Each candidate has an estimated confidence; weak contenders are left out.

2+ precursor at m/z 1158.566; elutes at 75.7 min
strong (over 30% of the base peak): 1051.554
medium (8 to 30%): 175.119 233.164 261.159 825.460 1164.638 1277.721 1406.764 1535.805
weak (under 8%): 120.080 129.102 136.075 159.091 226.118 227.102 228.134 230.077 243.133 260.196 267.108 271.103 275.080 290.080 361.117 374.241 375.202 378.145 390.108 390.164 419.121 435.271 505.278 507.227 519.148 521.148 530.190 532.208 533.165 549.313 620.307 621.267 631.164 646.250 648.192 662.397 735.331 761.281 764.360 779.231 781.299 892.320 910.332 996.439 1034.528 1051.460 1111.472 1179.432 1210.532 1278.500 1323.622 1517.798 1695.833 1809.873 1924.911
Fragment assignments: immonium F at 120.080; immonium Y at 136.075; y1 at 175.119; internal PE at 227.102; internal LN at 228.134; internal DN at 230.077; a2 at 233.164; internal EL at 243.133; b2 at 261.159; internal NC[+57.0215] at 275.080; internal C[+57.0215]E at 290.080; internal MDN at 361.117; internal LNF at 375.202; internal DNC[+57.0215] at 390.108; internal PEY at 390.164; internal C[+57.0215]EE at 419.121; y3 at 435.271; b4 at 507.227; internal DNC[+57.0215]E at 519.148; internal MDNC[+57.0215] at 521.148; internal C[+57.0215]EEL at 532.208; internal NC[+57.0215]EE at 533.165; y4 at 549.313; b5 at 621.267; y5 at 662.397; internal PEYLNF at 764.360; b6 at 781.299; y6 at 825.460; y8-17 at 1034.528; y8 at 1051.554; y9 at 1164.638; y10 at 1277.721; y11 at 1406.764; y12-18 at 1517.798; y12 at 1535.805; y13 at 1695.833; y14 at 1809.873; y15 at 1924.911
Top hit: FIMDNC[+57.0215]EELIPEYLNFIR - near certain, 99%
Explained intensity: 79%; Bond coverage: 14 of 17; Taxon: Homo sapiens; Neutral mass: 2315.117 Da

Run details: Taxonomy: Homo sapiens. Sample details: clinical group: histologically normal; time: fetal; material: liver; extract: basic reversed-phase peptide fractionation; method: basic reversed-phase fractionation, LTQ Orbitrap Elite; fraction: 02. Fragmented by HCD.